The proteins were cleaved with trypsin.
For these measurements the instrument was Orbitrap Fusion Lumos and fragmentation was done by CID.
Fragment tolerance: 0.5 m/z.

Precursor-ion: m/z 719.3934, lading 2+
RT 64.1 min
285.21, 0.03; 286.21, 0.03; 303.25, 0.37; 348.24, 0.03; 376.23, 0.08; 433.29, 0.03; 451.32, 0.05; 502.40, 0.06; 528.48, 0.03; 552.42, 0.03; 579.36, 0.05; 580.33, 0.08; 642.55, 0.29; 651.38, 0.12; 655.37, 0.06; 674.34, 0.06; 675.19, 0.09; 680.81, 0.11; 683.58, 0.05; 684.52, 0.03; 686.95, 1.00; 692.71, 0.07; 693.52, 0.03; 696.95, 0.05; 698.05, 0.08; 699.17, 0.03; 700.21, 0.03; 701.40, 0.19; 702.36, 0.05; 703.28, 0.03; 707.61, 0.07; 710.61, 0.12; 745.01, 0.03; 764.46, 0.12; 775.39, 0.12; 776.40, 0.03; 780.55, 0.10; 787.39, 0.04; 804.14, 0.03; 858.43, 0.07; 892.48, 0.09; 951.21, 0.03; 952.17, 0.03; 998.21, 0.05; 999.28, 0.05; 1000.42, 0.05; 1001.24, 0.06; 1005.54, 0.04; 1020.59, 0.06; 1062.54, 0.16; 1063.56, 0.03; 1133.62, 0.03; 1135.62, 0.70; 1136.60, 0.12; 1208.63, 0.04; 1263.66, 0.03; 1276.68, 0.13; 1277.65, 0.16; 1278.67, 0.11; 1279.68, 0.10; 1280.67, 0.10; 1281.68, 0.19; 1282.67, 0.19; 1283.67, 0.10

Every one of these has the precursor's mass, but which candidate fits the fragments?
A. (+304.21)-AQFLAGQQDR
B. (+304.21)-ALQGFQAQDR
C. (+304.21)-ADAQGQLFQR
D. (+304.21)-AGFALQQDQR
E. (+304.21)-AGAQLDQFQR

Candidate D, (+304.21)-AGFALQQDQR. The b and y ions that match come to 9 for A, 6 for B, 5 for C, 15 for D and 9 for E.

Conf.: 99%
Peaks accounted for: y2-H2O (285.21), y2-NH3 (286.21), y2 (303.25), a1 (348.24), b1 (376.23), b2 (433.29), a3 (552.42), b3 (580.33), b4 (651.38), y5 (674.34), parent-H2O(2+) (710.61), b5 (764.46), y6 (787.39), y7 (858.43), b6 (892.48), y8 (1005.54), b7 (1020.59), y9 (1062.54), y9 M+1 (1063.56), b8 (1135.62), b8 M+1 (1136.60), b9 (1263.66)